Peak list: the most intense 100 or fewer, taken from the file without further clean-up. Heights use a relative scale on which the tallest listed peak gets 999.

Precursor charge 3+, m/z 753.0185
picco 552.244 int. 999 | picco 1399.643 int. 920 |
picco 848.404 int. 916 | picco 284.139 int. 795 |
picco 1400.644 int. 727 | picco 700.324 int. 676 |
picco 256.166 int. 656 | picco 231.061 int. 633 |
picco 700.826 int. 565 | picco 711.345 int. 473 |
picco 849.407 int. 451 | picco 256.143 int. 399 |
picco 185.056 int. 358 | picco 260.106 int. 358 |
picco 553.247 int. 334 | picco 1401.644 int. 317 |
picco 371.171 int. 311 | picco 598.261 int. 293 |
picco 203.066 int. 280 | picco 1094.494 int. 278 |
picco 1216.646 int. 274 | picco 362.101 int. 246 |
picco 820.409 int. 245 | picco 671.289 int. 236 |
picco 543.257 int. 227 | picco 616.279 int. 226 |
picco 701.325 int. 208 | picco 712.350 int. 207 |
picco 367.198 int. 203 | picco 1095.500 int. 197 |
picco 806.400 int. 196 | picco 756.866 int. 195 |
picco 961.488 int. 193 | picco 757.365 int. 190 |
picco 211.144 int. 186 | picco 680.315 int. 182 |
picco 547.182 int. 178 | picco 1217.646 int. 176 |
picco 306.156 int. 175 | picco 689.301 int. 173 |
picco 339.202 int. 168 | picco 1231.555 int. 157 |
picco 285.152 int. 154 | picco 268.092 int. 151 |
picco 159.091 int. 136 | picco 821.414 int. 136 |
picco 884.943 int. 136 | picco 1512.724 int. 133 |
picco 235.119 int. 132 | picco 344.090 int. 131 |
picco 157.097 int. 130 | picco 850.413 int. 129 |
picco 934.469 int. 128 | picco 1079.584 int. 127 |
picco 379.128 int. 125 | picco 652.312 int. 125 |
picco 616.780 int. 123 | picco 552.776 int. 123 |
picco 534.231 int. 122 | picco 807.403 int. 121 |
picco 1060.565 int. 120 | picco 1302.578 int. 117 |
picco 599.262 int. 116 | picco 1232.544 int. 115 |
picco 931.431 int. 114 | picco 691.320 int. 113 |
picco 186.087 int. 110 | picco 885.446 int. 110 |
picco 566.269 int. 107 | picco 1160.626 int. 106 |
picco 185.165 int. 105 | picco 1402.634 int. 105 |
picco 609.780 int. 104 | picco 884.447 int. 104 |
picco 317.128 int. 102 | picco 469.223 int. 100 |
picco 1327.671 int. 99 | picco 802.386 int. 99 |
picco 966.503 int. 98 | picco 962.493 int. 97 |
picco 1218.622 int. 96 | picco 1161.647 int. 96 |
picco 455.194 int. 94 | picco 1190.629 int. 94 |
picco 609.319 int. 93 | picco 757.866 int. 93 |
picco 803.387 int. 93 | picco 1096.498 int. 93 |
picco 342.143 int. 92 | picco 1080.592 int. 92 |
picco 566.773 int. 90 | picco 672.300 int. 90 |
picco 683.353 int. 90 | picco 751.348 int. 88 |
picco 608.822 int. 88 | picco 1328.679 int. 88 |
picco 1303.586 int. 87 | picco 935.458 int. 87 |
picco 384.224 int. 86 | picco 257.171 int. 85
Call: DDMQGVVLPAHYEIHPWSY
Reliability: 0.99
Molecular formula: C104H145N25O30S; Monoisotopic mass: 2256.0310 Da; Precursor mass error: +1.2 ppm; Intensity explained: 58%; Bonds covered: 15 of 18; Source protein: Larval serum protein 2 (Lsp2, Q24388); Taxon: Drosophila melanogaster; Termini: one end was not made by the enzyme
Peaks accounted for:
y4: 552.244
y11: 1399.643
y11 M+1: 1400.644
y11++: 700.324
int. GVV: 256.166
b2: 231.061
y11++ M+1: 700.826
int. PAHYEI: 711.345
y4 M+1: 553.247
y11 M+2: 1401.644
int. PWS: 371.171
int. PAHYE: 598.261
a2: 203.066
y8: 1094.494
b3: 362.101
y5-H2O: 671.289
int. HYEI: 543.257
y9++: 616.279
y11++ M+2: 701.325
int. PAHYEI M+1: 712.350
y8 M+1: 1095.500
y13++: 806.400
y12++: 756.866
y12++ M+1: 757.365
b5: 547.182
int. PAH: 306.156
y5: 689.301
y9: 1231.555
Imm-W: 159.091
y15++ M+1: 884.943
y12: 1512.724
b3-H2O: 344.090
y9++ M+1: 616.780
y4-H2O: 534.231
y10: 1302.578
int. PAHYE M+1: 599.262
y7: 931.431
y11-H2O++: 691.320
y15++ M+2: 885.446
y15++: 884.447
int. MQG: 317.128
y6: 802.386
y3: 455.194
y12++ M+2: 757.866
y6 M+1: 803.387
y8 M+2: 1096.498
y10 M+1: 1303.586
int. QGVV: 384.224
int. GVV M+1: 257.171

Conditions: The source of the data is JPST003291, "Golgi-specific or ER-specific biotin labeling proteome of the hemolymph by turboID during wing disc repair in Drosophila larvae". The origin of the sample is Drosophila melanogaster. Sample details: material: larval hemolymph; genotype: fat body Mgat2-V5-TurboID (Golgi-targeted); treatment: wing disc ablation. The proteins had been digested by trypsin. Fragmentation was carried out by HCD, with Q Exactive as the instrument.